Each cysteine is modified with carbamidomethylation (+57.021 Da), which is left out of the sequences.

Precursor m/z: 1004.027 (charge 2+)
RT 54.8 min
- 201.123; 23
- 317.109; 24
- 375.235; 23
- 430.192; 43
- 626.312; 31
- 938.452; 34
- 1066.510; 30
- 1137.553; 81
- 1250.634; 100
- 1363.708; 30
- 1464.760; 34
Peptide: LSNDLTILAQSFAEELSR
Assignment confidence: very strong, 99%
Theoretical neutral mass: 2006.0320 Da | Explained intensity: 100% | Bonds covered: 9 of 17 | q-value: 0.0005
Matched peaks: 201.123 (b2), 317.109 (internal SND), 375.235 (y3), 430.192 (b4), 626.312 (b6-18), 938.452 (y8), 1066.510 (y9), 1137.553 (y10), 1250.634 (y11), 1363.708 (y12), 1464.760 (y13)

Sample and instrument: The sample material stems from Macrostomum lignano. Conditions of this sample: strain: DV1; material: adhesive footprints. The peptides result from digestion with trypsin. Run on Q Exactive, fragmented with HCD.